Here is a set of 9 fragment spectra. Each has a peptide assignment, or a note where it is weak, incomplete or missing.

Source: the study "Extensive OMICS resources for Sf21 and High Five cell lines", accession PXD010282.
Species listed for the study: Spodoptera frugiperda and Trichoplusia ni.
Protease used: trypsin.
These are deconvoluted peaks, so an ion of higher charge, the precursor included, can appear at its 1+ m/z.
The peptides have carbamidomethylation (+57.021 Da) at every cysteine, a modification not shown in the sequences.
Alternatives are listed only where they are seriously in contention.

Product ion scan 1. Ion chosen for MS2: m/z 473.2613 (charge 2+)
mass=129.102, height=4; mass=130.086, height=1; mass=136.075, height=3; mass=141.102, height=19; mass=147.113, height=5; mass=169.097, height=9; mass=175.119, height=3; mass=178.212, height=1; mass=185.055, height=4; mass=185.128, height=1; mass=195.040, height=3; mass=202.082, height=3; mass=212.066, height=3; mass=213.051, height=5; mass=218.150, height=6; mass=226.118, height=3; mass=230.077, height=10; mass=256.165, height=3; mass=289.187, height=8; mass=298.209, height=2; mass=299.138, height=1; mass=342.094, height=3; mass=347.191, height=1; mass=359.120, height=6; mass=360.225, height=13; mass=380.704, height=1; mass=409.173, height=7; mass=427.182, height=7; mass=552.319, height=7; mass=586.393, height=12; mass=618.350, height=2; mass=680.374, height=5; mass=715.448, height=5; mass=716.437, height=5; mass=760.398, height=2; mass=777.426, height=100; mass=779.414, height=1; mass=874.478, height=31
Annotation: 777.426 [y6]; 874.478 [y7]; 141.102 [a2]; 169.097 [b2]; 552.319 [y4]; 680.374 [y5]; 226.118 [internal PQ]; 175.119 [y1]; 136.075 [immonium Y]; 760.398 [y6-NH3]; 380.704 [y6-NH3++]
Match: APPQYTLR 90%
Modifications: none

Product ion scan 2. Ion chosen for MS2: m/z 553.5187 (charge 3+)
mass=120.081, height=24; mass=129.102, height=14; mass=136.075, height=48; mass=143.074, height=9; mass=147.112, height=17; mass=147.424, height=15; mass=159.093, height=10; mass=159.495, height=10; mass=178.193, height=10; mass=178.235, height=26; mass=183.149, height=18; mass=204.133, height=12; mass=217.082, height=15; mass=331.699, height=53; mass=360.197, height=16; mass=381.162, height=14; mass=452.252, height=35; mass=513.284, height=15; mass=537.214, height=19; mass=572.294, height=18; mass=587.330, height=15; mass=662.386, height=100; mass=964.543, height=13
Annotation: none made
Match: unknown

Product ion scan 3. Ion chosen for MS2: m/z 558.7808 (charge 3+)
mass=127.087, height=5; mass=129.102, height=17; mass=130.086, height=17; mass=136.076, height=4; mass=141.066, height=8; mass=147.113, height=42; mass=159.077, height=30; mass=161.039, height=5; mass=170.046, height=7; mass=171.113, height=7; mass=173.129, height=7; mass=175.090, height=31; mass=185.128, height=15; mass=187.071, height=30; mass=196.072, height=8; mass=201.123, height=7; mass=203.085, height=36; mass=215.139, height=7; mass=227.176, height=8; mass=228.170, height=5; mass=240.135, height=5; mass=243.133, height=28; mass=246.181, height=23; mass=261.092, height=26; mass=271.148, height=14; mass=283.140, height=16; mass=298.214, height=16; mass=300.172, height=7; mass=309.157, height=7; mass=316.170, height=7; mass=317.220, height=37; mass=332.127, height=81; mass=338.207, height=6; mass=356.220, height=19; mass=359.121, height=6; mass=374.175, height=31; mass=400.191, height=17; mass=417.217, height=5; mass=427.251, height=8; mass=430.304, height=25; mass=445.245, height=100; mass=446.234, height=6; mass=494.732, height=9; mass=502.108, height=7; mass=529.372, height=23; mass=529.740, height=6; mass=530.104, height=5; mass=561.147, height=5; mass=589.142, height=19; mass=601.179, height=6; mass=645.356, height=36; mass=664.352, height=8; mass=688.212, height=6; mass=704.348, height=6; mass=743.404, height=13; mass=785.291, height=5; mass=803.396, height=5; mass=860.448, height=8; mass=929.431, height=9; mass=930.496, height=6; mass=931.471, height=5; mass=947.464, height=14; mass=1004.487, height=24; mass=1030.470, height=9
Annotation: none made
Match: unassigned

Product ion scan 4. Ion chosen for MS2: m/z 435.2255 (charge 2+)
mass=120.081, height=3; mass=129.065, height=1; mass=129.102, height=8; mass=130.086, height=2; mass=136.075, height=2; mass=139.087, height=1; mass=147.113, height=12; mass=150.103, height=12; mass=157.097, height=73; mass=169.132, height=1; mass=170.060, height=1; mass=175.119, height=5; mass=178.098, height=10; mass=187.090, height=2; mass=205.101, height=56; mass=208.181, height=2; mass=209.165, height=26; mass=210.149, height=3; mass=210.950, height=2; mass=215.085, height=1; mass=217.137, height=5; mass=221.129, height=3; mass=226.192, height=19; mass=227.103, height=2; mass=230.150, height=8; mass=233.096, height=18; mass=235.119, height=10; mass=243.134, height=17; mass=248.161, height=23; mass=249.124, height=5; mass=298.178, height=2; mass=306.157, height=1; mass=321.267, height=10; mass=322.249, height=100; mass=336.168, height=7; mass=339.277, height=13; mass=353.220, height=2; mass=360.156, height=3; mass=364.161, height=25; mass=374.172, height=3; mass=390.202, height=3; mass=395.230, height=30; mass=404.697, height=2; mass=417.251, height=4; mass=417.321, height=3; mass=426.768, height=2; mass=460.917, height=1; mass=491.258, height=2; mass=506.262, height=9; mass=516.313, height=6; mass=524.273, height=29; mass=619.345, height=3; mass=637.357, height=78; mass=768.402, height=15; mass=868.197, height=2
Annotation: 637.357 [y5]; 205.101 [a2]; 395.230 [y3]; 524.273 [y4]; 248.161 [y2]; 233.096 [b2]; 243.134 [internal IE]; 768.402 [y6]; 147.113 [y1]; 506.262 [y4-H2O]; 129.102 [y1-H2O]; 230.150 [y2-H2O]; 249.124 [internal FT]; 390.202 [internal IEF]; 120.081 [immonium F]; 619.345 [y5-H2O]; 221.129 [internal FT-CO]; 130.086 [y1-NH3]; 215.085 [b2-H2O]
Match: TMIEFTK 98%
Modifications: none

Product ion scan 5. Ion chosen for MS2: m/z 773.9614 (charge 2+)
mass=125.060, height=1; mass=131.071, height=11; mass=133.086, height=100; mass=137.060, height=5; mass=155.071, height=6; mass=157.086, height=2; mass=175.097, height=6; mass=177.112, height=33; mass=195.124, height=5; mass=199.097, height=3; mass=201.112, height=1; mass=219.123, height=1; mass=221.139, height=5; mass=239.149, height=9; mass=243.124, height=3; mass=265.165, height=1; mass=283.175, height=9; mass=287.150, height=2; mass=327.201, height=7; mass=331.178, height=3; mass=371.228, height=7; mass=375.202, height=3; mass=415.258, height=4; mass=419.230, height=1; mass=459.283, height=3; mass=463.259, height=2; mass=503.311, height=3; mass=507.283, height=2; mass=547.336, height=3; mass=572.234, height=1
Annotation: none made
Match: unknown

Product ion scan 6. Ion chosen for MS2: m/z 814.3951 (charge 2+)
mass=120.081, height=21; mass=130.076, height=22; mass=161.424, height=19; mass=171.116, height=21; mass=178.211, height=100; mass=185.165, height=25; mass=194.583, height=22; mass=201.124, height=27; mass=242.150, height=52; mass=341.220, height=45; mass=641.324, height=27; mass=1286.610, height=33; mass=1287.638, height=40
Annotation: 242.150 [b3]; 341.220 [b4]; 171.116 [b2]
Match: AVAVM(+15.99)CLNTDINYK 55%

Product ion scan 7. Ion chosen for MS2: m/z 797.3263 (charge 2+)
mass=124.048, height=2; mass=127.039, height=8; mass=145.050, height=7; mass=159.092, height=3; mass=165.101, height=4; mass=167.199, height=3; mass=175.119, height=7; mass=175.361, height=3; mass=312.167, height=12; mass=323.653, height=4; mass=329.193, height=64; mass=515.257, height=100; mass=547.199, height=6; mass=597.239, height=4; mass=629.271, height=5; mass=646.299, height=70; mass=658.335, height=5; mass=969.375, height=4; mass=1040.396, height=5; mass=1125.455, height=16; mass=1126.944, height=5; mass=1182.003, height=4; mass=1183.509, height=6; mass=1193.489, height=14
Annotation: none made
Match: unassigned

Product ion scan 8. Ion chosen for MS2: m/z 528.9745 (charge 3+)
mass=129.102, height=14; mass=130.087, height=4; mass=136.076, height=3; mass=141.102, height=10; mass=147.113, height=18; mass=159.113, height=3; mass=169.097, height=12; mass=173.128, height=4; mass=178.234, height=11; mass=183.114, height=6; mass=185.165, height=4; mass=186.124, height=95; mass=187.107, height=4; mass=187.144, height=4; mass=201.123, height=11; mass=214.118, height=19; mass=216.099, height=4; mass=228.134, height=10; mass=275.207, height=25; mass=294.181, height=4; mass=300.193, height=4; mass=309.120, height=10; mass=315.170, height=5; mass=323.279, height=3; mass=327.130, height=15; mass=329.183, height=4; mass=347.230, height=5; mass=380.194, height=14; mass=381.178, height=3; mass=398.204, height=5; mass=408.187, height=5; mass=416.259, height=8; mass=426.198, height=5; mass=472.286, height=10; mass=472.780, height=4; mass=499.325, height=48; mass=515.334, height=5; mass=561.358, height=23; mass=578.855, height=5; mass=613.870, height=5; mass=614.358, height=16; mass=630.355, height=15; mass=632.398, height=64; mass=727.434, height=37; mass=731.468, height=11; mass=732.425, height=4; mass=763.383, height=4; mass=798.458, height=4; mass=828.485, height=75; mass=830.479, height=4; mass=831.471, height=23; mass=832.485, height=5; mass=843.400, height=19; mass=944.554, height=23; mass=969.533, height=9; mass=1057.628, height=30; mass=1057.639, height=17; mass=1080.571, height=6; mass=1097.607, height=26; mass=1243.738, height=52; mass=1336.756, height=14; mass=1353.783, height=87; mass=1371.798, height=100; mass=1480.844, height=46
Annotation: 1371.798 [y12]; 186.124 [a2]; 1353.783 [y12-H2O]; 1243.738 [y11]; 275.207 [y2]; 944.554 [y8]; 831.471 [y7]; 214.118 [b2]; 147.113 [y1]; 1057.639 [y9]; 129.102 [y1-H2O]; 228.134 [internal VQ]; 578.855 [y10++]; 130.087 [y1-NH3]; 216.099 [internal QS]; 300.193 [internal SVL]; 187.107 [y3-NH3++]; 472.780 [y8++]
Match: NVQSVLLGDRLDKK 98%
Modifications: none

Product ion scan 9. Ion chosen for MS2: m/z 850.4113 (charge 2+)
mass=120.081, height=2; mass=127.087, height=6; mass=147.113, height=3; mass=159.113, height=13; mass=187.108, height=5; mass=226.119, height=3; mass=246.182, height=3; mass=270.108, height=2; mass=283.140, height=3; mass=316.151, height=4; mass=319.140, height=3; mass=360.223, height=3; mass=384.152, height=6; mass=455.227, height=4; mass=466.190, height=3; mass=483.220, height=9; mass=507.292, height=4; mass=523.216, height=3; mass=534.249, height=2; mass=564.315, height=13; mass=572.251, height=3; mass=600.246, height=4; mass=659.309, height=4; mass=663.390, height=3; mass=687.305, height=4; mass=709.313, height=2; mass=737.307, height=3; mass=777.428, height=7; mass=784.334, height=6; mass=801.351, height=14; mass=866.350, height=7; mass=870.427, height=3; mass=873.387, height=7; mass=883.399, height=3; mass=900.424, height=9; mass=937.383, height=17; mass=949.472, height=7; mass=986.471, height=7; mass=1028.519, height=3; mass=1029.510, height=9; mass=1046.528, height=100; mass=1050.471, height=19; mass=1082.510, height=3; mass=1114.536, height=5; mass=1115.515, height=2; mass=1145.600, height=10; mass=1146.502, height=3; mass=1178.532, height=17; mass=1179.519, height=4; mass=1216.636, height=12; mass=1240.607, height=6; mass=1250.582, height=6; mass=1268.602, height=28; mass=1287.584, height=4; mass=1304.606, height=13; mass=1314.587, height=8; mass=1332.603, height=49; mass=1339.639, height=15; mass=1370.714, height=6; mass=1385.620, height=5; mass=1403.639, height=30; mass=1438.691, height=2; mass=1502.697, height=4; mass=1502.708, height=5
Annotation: none made
Match: no confident match